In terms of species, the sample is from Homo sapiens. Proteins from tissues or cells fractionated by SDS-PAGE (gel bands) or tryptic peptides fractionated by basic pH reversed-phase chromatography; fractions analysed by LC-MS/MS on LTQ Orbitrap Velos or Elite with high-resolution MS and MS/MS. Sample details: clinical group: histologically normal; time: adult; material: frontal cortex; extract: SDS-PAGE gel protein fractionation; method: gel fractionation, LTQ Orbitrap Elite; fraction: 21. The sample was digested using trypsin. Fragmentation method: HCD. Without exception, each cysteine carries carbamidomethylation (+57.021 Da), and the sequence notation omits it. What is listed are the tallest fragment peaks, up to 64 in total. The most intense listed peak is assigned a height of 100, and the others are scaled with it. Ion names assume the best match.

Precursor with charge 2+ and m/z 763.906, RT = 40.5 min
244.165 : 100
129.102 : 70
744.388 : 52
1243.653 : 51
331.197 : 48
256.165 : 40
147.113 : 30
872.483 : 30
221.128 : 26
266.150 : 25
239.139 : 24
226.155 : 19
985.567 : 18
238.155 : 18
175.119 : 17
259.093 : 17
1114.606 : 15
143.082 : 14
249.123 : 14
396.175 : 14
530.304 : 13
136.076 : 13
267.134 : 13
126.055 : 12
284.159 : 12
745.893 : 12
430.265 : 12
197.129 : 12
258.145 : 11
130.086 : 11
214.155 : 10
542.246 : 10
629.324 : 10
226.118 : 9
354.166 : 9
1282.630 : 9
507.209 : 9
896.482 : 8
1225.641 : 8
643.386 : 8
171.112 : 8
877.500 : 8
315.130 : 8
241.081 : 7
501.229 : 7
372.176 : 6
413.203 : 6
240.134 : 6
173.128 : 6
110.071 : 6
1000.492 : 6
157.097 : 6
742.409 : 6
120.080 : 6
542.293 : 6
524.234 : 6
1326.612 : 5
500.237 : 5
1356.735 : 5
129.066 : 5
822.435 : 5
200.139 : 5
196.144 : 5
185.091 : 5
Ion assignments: 129.102 y1-H2O, 130.086 y1-NH3, 143.082 a1, 147.113 y1, 157.097 SP-CO internal, 185.091 SP internal, 226.155 y2-H2O, 241.081 EE-H2O internal, 244.165 y2, 256.165 a2, 259.093 EE internal, 266.150 b2-H2O, 267.134 b2-NH3, 284.159 b2, 315.130 GQE internal, 331.197 y3, 354.166 IEE-H2O internal, 372.176 IEE internal, 396.175 b3-NH3, 413.203 b3, 430.265 y4, 524.234 b4-H2O, 542.246 b4, 744.388 y7, 822.435 b7-H2O, 872.483 y8, 985.567 y9, 1114.606 y10, 1225.641 y11-H2O, 1243.653 y11, 1356.735 y12
Possible identities: {"(ac)-QIEELKGQEVSPK": 0.99}
Explained intensity: 67%
Backbone bonds with an ion: 10 of 12
Residues whose order the peaks leave open: G7-E9